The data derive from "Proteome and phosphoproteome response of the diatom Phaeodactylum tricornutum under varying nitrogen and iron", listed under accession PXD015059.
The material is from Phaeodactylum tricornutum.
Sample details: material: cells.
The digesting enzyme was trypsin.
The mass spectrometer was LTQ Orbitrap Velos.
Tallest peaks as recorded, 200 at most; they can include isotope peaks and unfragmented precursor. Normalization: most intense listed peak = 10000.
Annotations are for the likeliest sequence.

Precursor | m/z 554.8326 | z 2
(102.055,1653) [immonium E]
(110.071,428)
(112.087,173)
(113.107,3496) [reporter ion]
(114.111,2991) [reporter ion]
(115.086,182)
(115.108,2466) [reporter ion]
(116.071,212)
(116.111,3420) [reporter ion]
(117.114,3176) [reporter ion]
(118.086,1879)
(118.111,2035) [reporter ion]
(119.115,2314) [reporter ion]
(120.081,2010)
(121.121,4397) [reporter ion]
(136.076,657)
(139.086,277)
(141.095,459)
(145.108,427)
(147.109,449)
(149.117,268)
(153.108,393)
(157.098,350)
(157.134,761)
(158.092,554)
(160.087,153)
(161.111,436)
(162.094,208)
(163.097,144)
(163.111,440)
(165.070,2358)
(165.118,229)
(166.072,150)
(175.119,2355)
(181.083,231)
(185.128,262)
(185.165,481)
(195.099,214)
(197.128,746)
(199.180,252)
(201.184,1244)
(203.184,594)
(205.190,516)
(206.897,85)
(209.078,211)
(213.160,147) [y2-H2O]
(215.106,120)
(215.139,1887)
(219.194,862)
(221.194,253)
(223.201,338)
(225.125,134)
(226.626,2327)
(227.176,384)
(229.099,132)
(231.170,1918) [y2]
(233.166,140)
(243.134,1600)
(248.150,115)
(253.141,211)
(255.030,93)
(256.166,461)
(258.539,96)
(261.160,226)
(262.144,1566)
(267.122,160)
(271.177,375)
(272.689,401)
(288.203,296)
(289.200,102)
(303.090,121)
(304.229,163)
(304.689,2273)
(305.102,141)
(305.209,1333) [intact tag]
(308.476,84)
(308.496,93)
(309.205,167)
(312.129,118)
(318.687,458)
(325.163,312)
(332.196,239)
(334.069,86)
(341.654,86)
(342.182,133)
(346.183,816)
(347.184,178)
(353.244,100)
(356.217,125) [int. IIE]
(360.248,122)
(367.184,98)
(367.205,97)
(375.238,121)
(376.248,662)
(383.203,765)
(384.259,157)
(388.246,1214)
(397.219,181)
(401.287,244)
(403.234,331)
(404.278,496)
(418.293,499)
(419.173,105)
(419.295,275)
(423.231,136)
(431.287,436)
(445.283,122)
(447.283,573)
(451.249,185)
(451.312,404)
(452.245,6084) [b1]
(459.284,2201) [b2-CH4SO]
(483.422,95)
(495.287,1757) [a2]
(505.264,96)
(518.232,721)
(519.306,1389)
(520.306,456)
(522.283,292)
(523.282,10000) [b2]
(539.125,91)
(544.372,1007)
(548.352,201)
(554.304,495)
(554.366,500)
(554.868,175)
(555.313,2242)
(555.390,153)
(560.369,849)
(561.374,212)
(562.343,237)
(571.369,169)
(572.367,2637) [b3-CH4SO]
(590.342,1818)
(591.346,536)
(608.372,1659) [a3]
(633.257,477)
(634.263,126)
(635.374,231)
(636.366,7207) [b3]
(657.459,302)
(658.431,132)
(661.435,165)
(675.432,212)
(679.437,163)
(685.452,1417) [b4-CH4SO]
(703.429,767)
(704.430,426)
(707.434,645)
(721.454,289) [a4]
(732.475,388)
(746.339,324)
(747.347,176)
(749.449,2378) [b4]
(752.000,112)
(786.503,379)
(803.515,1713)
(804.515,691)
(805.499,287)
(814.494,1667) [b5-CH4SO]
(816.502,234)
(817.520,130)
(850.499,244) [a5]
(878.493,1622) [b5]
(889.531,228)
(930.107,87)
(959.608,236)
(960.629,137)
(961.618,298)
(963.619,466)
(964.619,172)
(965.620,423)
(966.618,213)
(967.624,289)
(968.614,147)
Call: [+304.2054]-M[+15.9949]AIIELV (prob. 0.90)
Molecular formula: C43[13C]7H89N10[15N]O14S
Theoretical neutral mass: 1107.6516 Da
Bond coverage: 5 of 6
Protein: Large ribosomal subunit protein bL17c (PTTT1_LOCUS1929, A0A8J9SMA6)
Measured neutral mass: 1107.651 Da